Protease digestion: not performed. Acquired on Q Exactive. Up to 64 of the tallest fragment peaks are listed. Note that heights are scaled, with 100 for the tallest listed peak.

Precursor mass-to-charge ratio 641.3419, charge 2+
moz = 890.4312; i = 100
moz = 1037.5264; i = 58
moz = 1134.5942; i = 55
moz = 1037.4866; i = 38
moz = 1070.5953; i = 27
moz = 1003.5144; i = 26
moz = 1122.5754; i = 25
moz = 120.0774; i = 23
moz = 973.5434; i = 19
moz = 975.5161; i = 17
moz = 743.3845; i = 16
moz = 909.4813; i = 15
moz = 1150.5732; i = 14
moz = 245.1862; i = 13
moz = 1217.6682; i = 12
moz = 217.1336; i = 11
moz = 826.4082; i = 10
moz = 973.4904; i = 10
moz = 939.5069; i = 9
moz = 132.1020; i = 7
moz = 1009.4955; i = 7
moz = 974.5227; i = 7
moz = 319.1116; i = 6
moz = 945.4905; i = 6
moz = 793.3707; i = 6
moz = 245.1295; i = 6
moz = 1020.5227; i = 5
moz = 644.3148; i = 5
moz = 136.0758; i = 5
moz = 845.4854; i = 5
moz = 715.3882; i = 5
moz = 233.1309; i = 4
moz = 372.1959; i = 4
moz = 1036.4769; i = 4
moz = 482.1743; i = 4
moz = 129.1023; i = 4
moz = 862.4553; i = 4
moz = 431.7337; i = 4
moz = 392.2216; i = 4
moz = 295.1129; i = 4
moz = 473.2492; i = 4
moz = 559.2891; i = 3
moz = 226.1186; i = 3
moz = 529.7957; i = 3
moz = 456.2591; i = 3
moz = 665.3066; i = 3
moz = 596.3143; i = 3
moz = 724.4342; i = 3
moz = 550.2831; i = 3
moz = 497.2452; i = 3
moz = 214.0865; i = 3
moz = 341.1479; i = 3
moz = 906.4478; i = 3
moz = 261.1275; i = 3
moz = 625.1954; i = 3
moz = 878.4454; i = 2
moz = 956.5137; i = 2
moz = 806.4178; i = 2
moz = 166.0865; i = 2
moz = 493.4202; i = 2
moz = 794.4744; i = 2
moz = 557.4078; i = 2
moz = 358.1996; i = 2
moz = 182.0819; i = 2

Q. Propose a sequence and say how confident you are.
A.
  FPQDRVFM[+15.9949]LL, probability 0.99

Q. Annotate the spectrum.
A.
y1 132.1020
a2 217.1336
b2 245.1295
y2 245.1862
internal PQD 341.1479
b6²⁺ 372.1959
y3 392.2216
internal PQDR 497.2452
internal RVFM[+15.9949] 550.2831
y9-NH3²⁺ 559.2891
internal PQDRV 596.3143
b5 644.3148
a6 715.3882
b6 743.3845
y7-CH4SO 845.4854
y7 909.4813
b8-CH4SO 973.4904
y8-CH4SO 973.5434
a8 1009.4955
y8-NH3 1020.5227
b8 1037.4866
y9-CH4SO 1070.5953
a9 1122.5754
y9 1134.5942
b9 1150.5732

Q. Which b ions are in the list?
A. b2, b5, b6, b8 and b9.